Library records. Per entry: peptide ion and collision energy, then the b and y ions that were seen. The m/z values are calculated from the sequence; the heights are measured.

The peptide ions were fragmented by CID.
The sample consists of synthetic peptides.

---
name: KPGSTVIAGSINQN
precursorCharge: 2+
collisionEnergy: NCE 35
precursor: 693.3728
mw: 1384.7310
mass_to_charge: [627.346,1011.583,754.446,683.409,1125.626,570.325,632.300,703.337,898.499,816.421,375.162,811.467,563.317,575.278,488.246,226.155,261.119,471.256,1160.591,370.208,1253.685,915.489,406.237,1016.537,506.295]
intensity: [1000,508,488,408,341,332,231,210,182,168,167,139,126,110,81,68,64,53,45,37,36,31,17,12,12]
annotation: ["b_13^2","b_11","b_8","b_7","b_12","b_6","y_6","y_7","b_10","y_8","y_3","b_9","b_12^2","y_5","y_4","b_2","y_2","b_5","y_12","b_4","b_13","y_9","b_9^2","y_10","b_11^2"]

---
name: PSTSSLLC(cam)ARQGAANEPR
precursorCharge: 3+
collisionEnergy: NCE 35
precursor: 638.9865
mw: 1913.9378
mass_to_charge: [865.934,909.450,671.836,771.894,815.410,615.294,822.394,728.378,629.814,272.172,537.274,535.279,601.303,586.294,842.411,573.288,714.353,499.760,686.372,870.920,757.873,515.257,373.172,846.403,657.331,665.333,185.092,286.140,700.851,917.440,460.204,1073.541,401.214,421.709,1201.599,258.132,293.651,201.111,329.169,998.513,1400.695,1329.658,1229.580,1258.621,1069.550]
intensity: [1000,611,472,438,417,365,246,245,218,214,105,74,58,51,51,50,45,42,37,36,33,32,26,26,24,21,19,19,19,15,14,13,9,8,8,7,7,5,4,2,2,2,1,1,1]
annotation: ["y_16^2","y_17^2","y_12^2","y_14^2","y_15^2","y_11^2","b_16^2","y_13^2","b_12^2","y_2","b_10^2","y_10^2","b_11^2","y_5","y_8","b_6","y_7","y_9^2","b_7","b_17^2","b_15^2","y_4","b_4","b_8","y_6","b_13^2","b_2","b_3","b_14^2","b_9","b_5","b_10","y_3","y_8^2","b_11","y_4^2","y_5^2","y_3^2","y_6^2","y_9","b_14","b_13","y_11","b_12","y_10"]

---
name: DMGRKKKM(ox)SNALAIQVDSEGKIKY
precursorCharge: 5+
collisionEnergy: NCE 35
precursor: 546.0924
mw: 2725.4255
mass_to_charge: [460.197,724.379,675.867,583.806,519.777,450.914,640.348,688.860,780.921,726.033,632.318,412.729,596.659,596.800,635.001,488.608,732.409,844.950,608.377,716.387,182.081,423.260,806.426,628.324,824.451,310.176,304.692,939.478,707.026,737.419,664.012,398.202,588.292,496.262,579.312,767.927,389.540,550.302,551.355,1038.547,756.419,360.188,247.075,894.485,369.213,808.453,849.124,331.177,239.467,827.460,294.650,276.181,230.602,282.166,203.464,212.134,995.514,184.457,844.482,275.489,1166.605,246.478,868.465,1152.594,155.592,1060.035,1078.550,1212.176,991.518,1240.686]
intensity: [1000,881,871,466,414,359,337,273,190,120,113,109,88,88,79,71,65,63,47,46,43,43,39,35,32,27,27,26,25,24,24,23,23,22,22,18,18,15,13,13,9,8,8,7,7,7,6,5,4,4,4,3,3,3,3,2,2,2,2,2,2,2,1,1,1,1,1,1,1,1]
annotation: ["b_4","b_13^2","y_12^2","y_10^2","y_9^2","y_12^3","y_11^2","b_12^2","b_14^2","b_20^3","b_11^2","y_7^2","b_16^3","b_10^2","b_17^3","y_13^3","y_13^2","b_15^2","y_5","b_6","y_1","y_3","b_22^3","y_17^3","y_7","y_2","y_5^2","y_8","b_19^3","y_6","b_18^3","b_10^3","b_5","b_8^2","y_16^3","y_14^2","y_10^3","y_15^3","y_4","y_9","y_20^3","b_9^3","b_2","b_16^2","y_6^2","y_21^3","b_23^3","b_8^3","b_6^3","y_22^3","b_5^2","y_4^2","b_4^2","b_7^3","y_5^3","y_3^2","b_18^2","y_4^3","b_7","y_7^3","y_10","y_6^3","y_16^2","b_21^2","y_2^2","b_19^2","b_9","y_21^2","b_8","y_22^2"]

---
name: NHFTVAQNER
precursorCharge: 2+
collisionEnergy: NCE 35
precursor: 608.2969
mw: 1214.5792
mass_to_charge: [964.485,817.416,617.300,252.109,399.178,551.275,716.369,546.263,500.225,670.331,418.204,798.389,1041.475,912.432,304.162,175.119,521.241,335.669,1101.544]
intensity: [1000,780,425,380,274,230,230,133,108,78,65,46,34,20,13,7,4,2,1]
annotation: ["y_8","y_7","y_5","b_2","b_3","y_9^2","y_6","y_4","b_4","b_6","y_3","b_7","b_9","b_8","y_2","y_1","b_9^2","b_6^2","y_9"]

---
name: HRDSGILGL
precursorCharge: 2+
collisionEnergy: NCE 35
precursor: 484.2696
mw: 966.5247
mass_to_charge: [390.212,418.722,666.332,333.670,779.416,302.207,189.123,836.437,409.194,553.248,294.167,277.128,830.473,496.226,559.345,674.372,472.313,415.292,132.102]
intensity: [1000,736,546,189,189,106,86,52,48,29,25,14,12,11,8,7,5,5,1]
annotation: ["b_7^2","b_8^2","b_6","b_6^2","b_7","y_3","y_2","b_8","b_3","b_5","b_2","b_5^2","y_8","b_4","y_6","y_7","y_5","y_4","y_1"]

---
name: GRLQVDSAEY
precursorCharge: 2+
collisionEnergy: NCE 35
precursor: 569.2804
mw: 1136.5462
mass_to_charge: [478.743,956.480,827.437,554.341,182.081,455.272,669.368,311.124,756.400,584.220,683.288,414.222,382.161,214.130,540.770,811.347,924.431,327.214,378.704,277.674,335.188]
intensity: [1000,843,555,326,248,199,146,138,105,91,91,89,41,22,21,19,13,13,5,1,1]
annotation: ["b_9^2","b_9","b_8","b_5","y_1","b_4","b_6","y_2","b_7","y_5","y_6","b_8^2","y_3","b_2","y_9^2","y_7","y_8","b_3","b_7^2","b_5^2","b_6^2"]

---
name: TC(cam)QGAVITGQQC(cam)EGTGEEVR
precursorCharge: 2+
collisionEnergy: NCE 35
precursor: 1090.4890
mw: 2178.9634
mass_to_charge: [1450.623,1349.575,1563.707,1036.436,747.363,1164.495,730.355,1016.483,589.294,1433.615,617.271,1662.775,831.403,876.406,1292.554,1144.542,1591.684,690.342,1790.834,1304.572,390.144,888.424,1777.748,403.230,532.273,1490.636,518.203,1039.965,1733.812,1906.791,1648.705,782.357,1918.892,447.166,725.815,675.291,646.780]
intensity: [1000,705,630,351,320,228,218,204,201,192,188,158,149,125,119,113,73,68,65,53,52,49,49,47,44,39,39,33,30,28,26,15,8,7,6,2,1]
annotation: ["y_13","y_12","y_14","y_9","y_7","y_10","b_7","b_10","y_5","b_13","b_6","y_15","b_8","y_8","y_11","b_11","b_15","y_6","y_17","b_12","b_3","b_9","b_17","y_3","y_4","b_14","b_5","y_19^2","y_16","b_18","b_16","y_14^2","y_18","b_4","y_13^2","y_12^2","y_11^2"]

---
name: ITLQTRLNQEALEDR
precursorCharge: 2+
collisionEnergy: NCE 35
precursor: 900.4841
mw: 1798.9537
mass_to_charge: [1625.849,1197.659,1510.822,603.310,1087.538,290.146,860.411,974.454,1381.780,826.515,1268.696,1068.616,940.557,713.430,732.352,532.273,634.852,793.418,672.847,419.188,456.282,813.428,557.329,599.333,534.812,328.223,544.273,430.709,691.394,1472.745,1344.687]
intensity: [1000,705,637,527,378,273,233,217,213,184,162,148,139,132,108,78,76,63,59,53,47,44,39,27,25,14,14,8,7,5,2]
annotation: ["b_14","b_10","b_13","y_5","y_9","y_2","y_7","y_8","b_12","b_7","b_11","b_9","b_8","b_6","y_6","y_4","b_11^2","y_13^2","y_11^2","y_3","b_4","b_14^2","b_5","b_10^2","b_9^2","b_3","y_9^2","y_7^2","b_12^2","y_12","y_11"]

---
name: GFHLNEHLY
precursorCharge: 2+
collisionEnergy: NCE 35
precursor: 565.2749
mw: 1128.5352
mass_to_charge: [474.738,463.230,418.196,835.385,788.394,342.156,675.310,295.165,455.240,432.224,698.326,536.764,925.453,182.081,948.469,569.283,205.097,285.145,394.701,228.124,281.137,338.158]
intensity: [1000,813,644,412,319,246,246,174,130,84,81,65,58,44,36,11,8,6,4,2,2,1]
annotation: ["b_8^2","y_7^2","b_7^2","b_7","y_6","b_3","y_5","y_2","b_4","y_3","b_6","y_8^2","y_7","y_1","b_8","b_5","b_2","b_5^2","y_6^2","b_4^2","y_4^2","y_5^2"]